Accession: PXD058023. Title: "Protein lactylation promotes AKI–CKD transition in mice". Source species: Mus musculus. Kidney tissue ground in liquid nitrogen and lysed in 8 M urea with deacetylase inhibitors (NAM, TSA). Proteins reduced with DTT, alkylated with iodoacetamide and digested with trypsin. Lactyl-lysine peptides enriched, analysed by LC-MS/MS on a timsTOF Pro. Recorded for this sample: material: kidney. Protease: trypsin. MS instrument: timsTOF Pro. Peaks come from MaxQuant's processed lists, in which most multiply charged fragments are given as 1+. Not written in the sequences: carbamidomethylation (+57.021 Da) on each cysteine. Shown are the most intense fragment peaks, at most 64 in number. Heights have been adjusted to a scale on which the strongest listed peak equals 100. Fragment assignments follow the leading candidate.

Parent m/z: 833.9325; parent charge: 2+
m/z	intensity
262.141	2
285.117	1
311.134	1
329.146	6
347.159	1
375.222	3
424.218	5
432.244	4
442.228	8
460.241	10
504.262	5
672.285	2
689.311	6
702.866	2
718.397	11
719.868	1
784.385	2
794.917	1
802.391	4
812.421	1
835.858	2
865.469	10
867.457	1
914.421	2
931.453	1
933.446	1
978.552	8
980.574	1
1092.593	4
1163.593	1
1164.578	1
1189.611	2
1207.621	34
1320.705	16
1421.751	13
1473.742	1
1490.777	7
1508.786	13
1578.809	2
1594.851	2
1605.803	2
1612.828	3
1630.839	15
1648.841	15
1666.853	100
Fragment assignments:
m/z 262.14: y2 +DK
m/z 375.22: y3 +L
m/z 504.26: y4 +E
m/z 718.40: y5 +K[hydroxyisobutyryl]
m/z 865.47: y6 +F
m/z 978.55: y7 +L
m/z 1092.59: y8 +N
m/z 1207.62: y9 +D
m/z 1320.71: y10 +L
m/z 1421.75: y11 +T
m/z 1508.79: y12 +S
m/z 347.16: b4
m/z 460.24: b5 +L
m/z 689.31: b7 +DN
m/z 802.39: b8 +L
m/z 1163.59: b10 +FK[hydroxyisobutyryl]
m/z 1189.61: y9-H2O
m/z 702.87: y11-NH3^2+
m/z 1490.78: y12-H2O
m/z 329.15: b4-H2O
m/z 442.23: b5-H2O
m/z 672.29: b7-NH3
m/z 784.39: b8-H2O
m/z 931.45: b9-H2O
m/z 432.24: a5
m/z 1666.85: precursor
Interpretation: ASSTLDNLFK[hydroxyisobutyryl]ELDK (confidence 90%)
Mods: hydroxyisobutyrylation on K10
Elemental formula: C73H119N17O27
Calculated mass: 1665.8461 Da
Precursor mass error: +2.6 ppm
Protein match: Protein S100-G (S100g, P97816)
Location: 46-59
Species: Mus musculus